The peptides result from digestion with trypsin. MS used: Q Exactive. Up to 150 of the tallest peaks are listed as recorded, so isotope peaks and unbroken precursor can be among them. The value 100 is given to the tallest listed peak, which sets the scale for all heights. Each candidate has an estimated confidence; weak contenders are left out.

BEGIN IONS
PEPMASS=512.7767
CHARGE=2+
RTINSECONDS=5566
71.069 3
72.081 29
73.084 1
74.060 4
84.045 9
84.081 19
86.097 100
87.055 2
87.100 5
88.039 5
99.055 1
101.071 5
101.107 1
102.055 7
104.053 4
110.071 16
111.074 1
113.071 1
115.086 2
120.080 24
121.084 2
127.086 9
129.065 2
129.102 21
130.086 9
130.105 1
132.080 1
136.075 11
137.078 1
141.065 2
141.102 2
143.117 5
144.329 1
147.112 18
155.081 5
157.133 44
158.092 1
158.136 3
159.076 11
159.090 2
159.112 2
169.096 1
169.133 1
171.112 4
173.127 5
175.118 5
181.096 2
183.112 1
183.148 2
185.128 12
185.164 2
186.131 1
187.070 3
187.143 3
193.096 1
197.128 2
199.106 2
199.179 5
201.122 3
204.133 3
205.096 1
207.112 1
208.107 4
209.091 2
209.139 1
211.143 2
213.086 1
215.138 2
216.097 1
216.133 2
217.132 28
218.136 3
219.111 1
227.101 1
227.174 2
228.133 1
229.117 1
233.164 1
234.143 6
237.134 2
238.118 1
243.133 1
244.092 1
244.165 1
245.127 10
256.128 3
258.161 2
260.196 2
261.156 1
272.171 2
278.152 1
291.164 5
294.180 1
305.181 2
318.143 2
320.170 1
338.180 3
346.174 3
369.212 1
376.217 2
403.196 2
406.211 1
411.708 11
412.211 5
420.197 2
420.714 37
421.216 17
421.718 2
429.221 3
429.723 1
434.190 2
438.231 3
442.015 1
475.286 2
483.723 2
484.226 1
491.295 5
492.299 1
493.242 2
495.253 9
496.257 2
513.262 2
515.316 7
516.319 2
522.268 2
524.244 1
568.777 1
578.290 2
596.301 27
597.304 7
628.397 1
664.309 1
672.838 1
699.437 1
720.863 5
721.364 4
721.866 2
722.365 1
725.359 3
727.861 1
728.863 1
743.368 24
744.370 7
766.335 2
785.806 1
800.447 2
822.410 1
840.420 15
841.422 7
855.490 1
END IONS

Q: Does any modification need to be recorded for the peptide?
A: None to report.

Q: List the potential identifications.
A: ALPFTGFGSK
Posterior probability: 0.99

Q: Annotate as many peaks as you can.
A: y1 at 147.112, y2 at 234.143, y3 at 291.164, y4 at 438.231, y5 at 495.253, y6 at 596.301, y7 at 743.368, y8 at 840.420, y8(2+) at 420.714, b2 at 185.128, y1-H2O at 129.102, y1-NH3 at 130.086, y2-H2O at 216.133, y6-H2O at 578.290, y7-H2O at 725.359, y8-H2O at 822.410, y8-H2O(2+) at 411.708, a2 at 157.133, int(TG-H2O) at 141.065, int(TG) at 159.076, int(LP-CO) at 183.148, int(GF) at 205.096, int(LP) at 211.143, int(PF-CO) at 217.132, int(PF) at 245.127, int(PFT) at 346.174, int(PFTG) at 403.196, imm(T) at 74.060, imm(K-NH3) at 84.081, imm(L/I) at 86.097, imm(K) at 101.107, imm(F) at 120.080, imm(L/I) isotope at 87.100, imm(F) isotope at 121.084, y1-H2O isotope at 130.105, a2 isotope at 158.136, b2 isotope at 186.131, int(PF-CO) isotope at 218.136, y8-H2O(2+) isotope at 412.211, y8(2+) isotope at 421.216, y8(2+) 2nd isotope at 421.718, y5 isotope at 496.257, y6 isotope at 597.304, y7 isotope at 744.370, y8 isotope at 841.422

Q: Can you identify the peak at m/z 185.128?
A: The signal at m/z 185.128 is annotated b2: the first 2 residues (AL), charge 1+.

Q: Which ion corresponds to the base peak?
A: m/z 86.097 is due to imm(L/I), that is, the immonium ion of leucine or isoleucine.

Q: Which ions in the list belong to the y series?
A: y1, y2, y3, y4, y5, y6, y7 and y8.